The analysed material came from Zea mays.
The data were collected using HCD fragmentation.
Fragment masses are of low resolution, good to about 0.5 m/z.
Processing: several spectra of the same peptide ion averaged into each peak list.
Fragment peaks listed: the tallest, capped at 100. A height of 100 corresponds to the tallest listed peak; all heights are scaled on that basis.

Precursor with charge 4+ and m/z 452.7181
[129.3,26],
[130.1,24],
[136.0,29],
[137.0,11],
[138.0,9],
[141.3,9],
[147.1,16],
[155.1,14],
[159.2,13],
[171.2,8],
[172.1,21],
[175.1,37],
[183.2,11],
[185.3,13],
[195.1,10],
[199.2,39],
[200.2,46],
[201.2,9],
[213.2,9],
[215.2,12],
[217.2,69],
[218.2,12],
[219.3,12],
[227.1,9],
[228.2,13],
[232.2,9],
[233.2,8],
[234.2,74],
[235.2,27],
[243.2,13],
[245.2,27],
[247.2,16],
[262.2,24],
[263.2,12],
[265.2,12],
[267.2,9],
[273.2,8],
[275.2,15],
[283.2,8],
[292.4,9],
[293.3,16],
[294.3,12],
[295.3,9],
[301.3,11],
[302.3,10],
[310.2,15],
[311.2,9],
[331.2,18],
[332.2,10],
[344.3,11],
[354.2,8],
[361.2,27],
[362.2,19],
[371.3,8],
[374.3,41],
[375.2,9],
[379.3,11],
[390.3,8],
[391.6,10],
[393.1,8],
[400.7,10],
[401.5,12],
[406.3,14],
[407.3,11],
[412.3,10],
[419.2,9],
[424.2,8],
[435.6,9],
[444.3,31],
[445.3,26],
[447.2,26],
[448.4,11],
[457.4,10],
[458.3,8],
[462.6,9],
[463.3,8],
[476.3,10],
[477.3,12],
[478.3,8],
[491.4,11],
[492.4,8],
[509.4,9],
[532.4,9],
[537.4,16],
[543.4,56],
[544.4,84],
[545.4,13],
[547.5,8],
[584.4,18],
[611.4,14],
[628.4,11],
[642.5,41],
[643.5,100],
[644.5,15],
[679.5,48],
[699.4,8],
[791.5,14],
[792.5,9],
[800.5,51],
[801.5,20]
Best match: MIEYMINITDHHYK, 99%
Chemical formula: C81H122N20O23S2 | Intensity explained: 18% | Bonds covered: 10 of 13
Fragment annotation:
y1+ 147.1
a2+ 217.2
b2+ 245.2
y2+ 310.2
b3+ 374.3
b3+ M+1 375.2
y3+ 447.2
y7++ 457.4
b4+ 537.4
y4+ 584.4
y5+ 699.4
y6+ 800.5
y6+ M+1 801.5